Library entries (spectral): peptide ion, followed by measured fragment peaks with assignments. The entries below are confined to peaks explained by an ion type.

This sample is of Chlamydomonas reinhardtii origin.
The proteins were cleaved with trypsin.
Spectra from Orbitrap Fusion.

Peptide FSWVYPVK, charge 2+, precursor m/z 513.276
120.081 100 immonium F
130.086 8 y1-NH3
147.113 18 y1
159.092 45 immonium W
207.113 51 a2
235.108 24 b2
258.159 8 int. WV-CO
286.155 10 int. WV
343.234 81 y3
373.186 8 int. SWV
387.713 17 y6-NH3^2
403.176 13 b3-H2O
506.296 66 y4
605.365 29 y5
791.443 51 y6
878.479 38 y7
Confidence in the match: 0.99

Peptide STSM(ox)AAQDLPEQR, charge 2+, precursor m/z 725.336
303.179 16 y2
529.275 100 y4
642.354 54 y5
757.376 23 y6
885.440 42 y7
956.472 40 y8
1027.504 24 y9
Confidence in the match: 0.99

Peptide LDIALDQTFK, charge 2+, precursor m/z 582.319
129.102 14 y1-H2O
201.123 31 a2
229.118 35 b2
300.154 17 int. DIA
342.202 14 b3
395.228 17 y3
413.239 22 b4
638.313 28 y5
751.397 70 y6
822.436 100 y7
935.519 25 y8
1050.547 22 y9
Confidence in the match: 0.99

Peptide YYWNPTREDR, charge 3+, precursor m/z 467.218
136.076 95 immonium Y
159.092 14 immonium W
175.119 14 y1
290.146 5 y2
299.139 28 a2
387.198 7 y6^2
435.706 8 y7-NH3^2
444.219 13 y7^2
537.259 100 y8^2
618.791 36 y9^2
756.364 7 y6-NH3
870.406 5 y7-NH3
Confidence in the match: 0.99

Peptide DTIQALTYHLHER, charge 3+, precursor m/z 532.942
136.075 18 immonium Y
157.133 26 int. AL-CO
175.119 23 y1
185.128 12 int. AL
189.087 37 a2
199.071 14 b2-H2O
217.082 28 b2
242.150 23 int. IQ
312.155 38 b3-H2O
313.186 12 int. IQA
346.185 15 y5^2
427.716 12 y6^2
441.220 35 y3
478.240 23 y7^2
526.938 11 precursor-H2O^3
534.782 51 y8^2
554.304 30 y4
570.301 100 y9^2
625.325 39 b6-NH3
625.817 70 y10-NH3^2
634.331 54 y10^2
634.832 61 y10^2+i
690.872 35 y11^2
691.365 57 y5
854.425 26 y6
955.473 33 y7
1068.560 18 y8
1139.598 12 y9
Confidence in the match: 0.99